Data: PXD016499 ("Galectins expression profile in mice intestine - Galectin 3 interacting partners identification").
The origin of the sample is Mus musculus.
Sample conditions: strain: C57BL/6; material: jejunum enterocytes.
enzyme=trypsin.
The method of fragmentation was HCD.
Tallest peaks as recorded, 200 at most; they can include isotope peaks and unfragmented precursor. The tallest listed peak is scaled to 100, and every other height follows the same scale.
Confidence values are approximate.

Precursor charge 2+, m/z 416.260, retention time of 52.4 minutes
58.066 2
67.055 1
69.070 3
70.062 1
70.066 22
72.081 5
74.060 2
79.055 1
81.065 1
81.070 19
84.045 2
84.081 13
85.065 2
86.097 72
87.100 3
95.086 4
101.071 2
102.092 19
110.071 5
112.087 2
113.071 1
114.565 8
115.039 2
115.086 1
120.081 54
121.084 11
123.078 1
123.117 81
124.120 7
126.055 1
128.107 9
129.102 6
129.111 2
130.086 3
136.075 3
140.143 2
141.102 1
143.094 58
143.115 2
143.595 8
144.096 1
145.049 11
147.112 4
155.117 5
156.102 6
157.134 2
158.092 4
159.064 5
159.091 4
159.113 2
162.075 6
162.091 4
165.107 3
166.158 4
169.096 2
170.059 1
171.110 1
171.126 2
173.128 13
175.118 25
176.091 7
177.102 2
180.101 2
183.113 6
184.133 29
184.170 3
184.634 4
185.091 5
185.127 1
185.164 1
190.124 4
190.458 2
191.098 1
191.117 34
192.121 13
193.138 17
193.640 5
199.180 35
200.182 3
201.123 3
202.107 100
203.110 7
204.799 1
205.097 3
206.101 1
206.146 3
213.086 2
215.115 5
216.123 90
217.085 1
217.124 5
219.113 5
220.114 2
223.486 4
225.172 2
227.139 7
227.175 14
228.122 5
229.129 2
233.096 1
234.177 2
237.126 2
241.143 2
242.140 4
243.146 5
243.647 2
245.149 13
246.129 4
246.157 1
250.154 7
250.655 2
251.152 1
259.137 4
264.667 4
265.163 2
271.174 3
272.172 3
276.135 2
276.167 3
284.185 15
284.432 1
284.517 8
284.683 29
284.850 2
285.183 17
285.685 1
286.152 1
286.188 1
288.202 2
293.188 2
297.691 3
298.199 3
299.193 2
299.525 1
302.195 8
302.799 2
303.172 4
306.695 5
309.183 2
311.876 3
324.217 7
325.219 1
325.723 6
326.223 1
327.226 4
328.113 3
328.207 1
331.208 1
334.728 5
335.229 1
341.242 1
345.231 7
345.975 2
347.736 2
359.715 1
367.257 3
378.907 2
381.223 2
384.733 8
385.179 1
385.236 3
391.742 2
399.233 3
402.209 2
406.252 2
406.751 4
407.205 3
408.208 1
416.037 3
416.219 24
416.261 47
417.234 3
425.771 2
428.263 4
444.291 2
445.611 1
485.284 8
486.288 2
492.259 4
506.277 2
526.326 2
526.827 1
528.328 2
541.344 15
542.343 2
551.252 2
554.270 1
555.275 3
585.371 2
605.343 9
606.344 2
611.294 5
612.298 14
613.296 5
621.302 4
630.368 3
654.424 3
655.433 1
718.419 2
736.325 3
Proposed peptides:
* ILLM(ox)GLR: 98%
PTMs: oxidation on M4; Elemental formula: C37H70N10O9S; Calculated mass: 830.5048 Da; Share of listed intensity explained: 18%; Backbone bonds with an ion: 5 of 6; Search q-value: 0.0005
Labelled peaks: y1 (175.118), y2 (288.202), y4 (492.259), y5 (605.343), y5++ (303.172), y6++ (359.715), b2 (227.175), y1-NH3 (158.092), y2-NH3 (271.174), y4-CH4SO (428.263), y5-CH4SO (541.344), y6-CH4SO (654.424), a2 (199.180), prec++ (416.261), L/I immonium (86.097), R-NH3 immonium (112.087), L/I immonium isotope (87.100), a2 isotope (200.182), y5-CH4SO isotope (542.343), y5 isotope (606.344), y6-CH4SO isotope (655.433)